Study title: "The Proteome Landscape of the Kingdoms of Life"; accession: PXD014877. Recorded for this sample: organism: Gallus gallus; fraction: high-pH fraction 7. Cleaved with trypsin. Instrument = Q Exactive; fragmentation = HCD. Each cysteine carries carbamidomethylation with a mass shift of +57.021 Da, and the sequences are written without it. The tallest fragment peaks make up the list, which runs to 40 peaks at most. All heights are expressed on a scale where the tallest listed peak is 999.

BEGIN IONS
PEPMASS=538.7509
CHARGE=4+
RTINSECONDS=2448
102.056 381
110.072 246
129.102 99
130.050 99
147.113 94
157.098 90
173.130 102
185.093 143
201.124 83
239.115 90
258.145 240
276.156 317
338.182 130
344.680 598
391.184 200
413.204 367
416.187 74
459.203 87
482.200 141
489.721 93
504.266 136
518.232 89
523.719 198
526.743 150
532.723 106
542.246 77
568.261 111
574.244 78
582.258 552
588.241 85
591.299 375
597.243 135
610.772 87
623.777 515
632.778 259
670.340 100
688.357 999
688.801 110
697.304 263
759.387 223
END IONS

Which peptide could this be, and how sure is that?
* VTHESSAHEGQTEAPSIDEK (99%)

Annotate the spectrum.
147.11	y1
276.16	y2
391.18	y3
504.27	y4
591.30	y5
688.36	y6
344.68	y6(2+)
759.39	y7
201.12	b2
338.18	b3
489.72	b9(2+)
518.23	b10(2+)
582.26	b11(2+)
632.78	b12(2+)
697.30	b13(2+)
129.10	y1-18
258.15	y2-18
670.34	y6-18
416.19	b8-18(2+)
623.78	b12-18(2+)
688.80	b13-17(2+)
173.13	a2
157.10	int PS-28
185.09	int PS
239.12	int TH
413.20	int PSID
542.25	int PSIDE
102.06	imm E
110.07	imm H